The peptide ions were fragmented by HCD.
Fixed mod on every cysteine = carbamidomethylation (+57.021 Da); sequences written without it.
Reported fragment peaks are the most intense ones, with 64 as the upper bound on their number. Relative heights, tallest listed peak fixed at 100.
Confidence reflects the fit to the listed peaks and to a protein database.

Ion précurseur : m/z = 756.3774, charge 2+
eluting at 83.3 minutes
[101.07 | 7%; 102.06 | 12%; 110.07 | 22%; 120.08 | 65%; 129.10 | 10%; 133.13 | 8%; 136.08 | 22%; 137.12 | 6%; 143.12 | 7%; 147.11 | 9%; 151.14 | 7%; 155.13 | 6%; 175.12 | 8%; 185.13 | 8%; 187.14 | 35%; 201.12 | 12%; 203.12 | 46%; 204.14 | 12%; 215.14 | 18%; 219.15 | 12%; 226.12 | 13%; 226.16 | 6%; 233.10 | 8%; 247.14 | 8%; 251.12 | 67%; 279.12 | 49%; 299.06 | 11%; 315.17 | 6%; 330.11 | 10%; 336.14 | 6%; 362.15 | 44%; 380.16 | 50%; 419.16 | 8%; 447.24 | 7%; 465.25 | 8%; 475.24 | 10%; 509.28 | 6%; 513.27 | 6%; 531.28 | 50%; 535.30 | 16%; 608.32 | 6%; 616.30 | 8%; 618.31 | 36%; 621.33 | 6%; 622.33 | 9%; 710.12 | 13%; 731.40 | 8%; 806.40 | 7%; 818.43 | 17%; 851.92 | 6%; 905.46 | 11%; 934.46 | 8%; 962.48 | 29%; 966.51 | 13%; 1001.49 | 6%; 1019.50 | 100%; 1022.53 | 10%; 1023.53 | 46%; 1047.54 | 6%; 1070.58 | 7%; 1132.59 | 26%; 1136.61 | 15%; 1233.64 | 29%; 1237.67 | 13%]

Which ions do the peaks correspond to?
y(11) = 1019.50; a(2) = 251.12; immonium F = 120.08; y(5) = 531.28; b(3) = 380.16; b(2) = 279.12; b(3)-18 = 362.15; y(6) = 618.31; internal TL-28 = 187.14; y(13) = 1233.64; y(10) = 962.48; y(12) = 1132.59; internal TL = 215.14; y(8) = 818.43; internal SL = 201.12; y(2) = 204.14; immonium E = 102.06; y(9) = 905.46; y(1)-18 = 129.10; b(4)-18 = 475.24; y(1) = 147.11; y(7) = 731.40; internal MT = 233.10; y(11)-18 = 1001.49; y(5)-18 = 513.27; y(3)-18 = 315.17; y(13)-18(2+) = 608.32

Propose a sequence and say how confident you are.
FMTLGGSSLSPTEGK
Probability correct: 99%